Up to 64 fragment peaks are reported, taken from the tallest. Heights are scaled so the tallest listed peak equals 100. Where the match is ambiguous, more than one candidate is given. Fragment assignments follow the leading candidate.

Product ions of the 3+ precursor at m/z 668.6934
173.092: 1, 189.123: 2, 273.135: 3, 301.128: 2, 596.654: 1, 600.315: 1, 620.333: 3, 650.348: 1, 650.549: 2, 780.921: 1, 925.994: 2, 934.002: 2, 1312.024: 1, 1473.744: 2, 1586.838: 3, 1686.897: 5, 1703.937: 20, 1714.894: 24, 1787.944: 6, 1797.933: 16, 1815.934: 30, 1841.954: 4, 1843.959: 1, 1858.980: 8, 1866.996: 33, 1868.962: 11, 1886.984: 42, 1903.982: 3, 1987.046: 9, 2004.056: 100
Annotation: {"y2+": 189.12, "y15+": 1703.94, "y16+": 1867.00, "y16++": 934.00, "b2+": 301.13, "b12+": 1473.74, "b13+": 1586.84, "b14+": 1714.89, "b15+": 1815.93, "b16+": 1886.98, "y15-NH3+": 1686.90, "b15-H2O+": 1797.93, "b16-H2O+": 1868.96, "a2+": 273.14, "a15+": 1787.94, "a16+": 1858.98, "p+": 2004.06, "TA internal": 173.09}
Candidate: HYNKRSTITSREIQTAV 90%
Mods: none
Intensity explained: 91%
Bond coverage: 7 of 16
Observed mass: 2003.058 Da

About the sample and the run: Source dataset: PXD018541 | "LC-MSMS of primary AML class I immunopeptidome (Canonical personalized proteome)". Sample: Homo sapiens. Experimental condition: material: leukemic blasts; clinical group: acute myeloid leukemia; extract: MHC class I peptides. The peptides under study were measured in the absence of a protease digestion step. Data were collected on Q Exactive HF.